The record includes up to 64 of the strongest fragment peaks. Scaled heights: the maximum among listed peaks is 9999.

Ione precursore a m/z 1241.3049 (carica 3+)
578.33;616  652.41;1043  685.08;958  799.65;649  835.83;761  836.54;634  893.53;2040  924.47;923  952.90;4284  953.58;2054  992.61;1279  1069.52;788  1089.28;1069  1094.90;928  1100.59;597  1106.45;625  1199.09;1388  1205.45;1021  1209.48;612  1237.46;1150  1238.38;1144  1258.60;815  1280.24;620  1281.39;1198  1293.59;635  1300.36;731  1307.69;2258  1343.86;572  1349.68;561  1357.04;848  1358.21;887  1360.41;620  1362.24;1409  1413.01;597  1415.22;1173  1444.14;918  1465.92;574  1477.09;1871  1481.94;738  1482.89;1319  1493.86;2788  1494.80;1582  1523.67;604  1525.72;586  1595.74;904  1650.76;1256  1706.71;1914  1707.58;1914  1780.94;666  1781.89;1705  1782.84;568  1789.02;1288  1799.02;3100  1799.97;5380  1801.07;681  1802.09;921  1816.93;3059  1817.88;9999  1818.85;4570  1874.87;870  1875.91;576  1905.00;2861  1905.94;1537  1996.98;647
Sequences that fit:
#1 N(deam)GDGVVGAQVSFLTEAGTIGPSAVSVTDVVGNAEVLYK	unlikely
#2 NGDGVVGAQ(deam)VSFLTEAGTIGPSAVSVTDVVGNAEVLYK	unlikely
These differ only in where the modification sits.
Precursor neutral mass: 3720.893 Da
Assigned peaks (top candidate): y7 = 836.54 | y8 = 893.53 | y18^2 = 924.47 | y19^2 = 952.90 | y9 = 992.61 | b26-18^2 = 1199.09 | b27^2 = 1258.60 | y12 = 1307.69 | y27-18^2 = 1360.41 | y28^2 = 1413.01 | b30^2 = 1415.22 | b31^2 = 1444.14 | y14 = 1493.86 | y14+i = 1494.80 | b35^2 = 1650.76 | b36^2 = 1706.71 | b19-18 = 1799.97 | b19-18+i = 1801.07 | b19 = 1817.88 | b19+i = 1818.85 | b20 = 1874.87 | b20+i = 1875.91 | y19 = 1905.00 | y19+i = 1905.94

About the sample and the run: The study identifies the proteins forming slime-secreting nozzle structures in gliding myxobacteria and cyanobacteria. Nozzle-enriched fractions from cell envelopes of Myxococcus xanthus and several filamentous cyanobacteria were purified by density gradients and analysed by mass spectrometry to identify PilQ/GspD family secretins. Conditions of this sample: organism: Limnospira platensis (Arthrospira platensis); material: cell envelope. Proteins were cut into peptides with trypsin. Precursors were fragmented using CID; instrument: LTQ Orbitrap Elite. Fragments were measured at unit resolution, so match them within 0.5 m/z.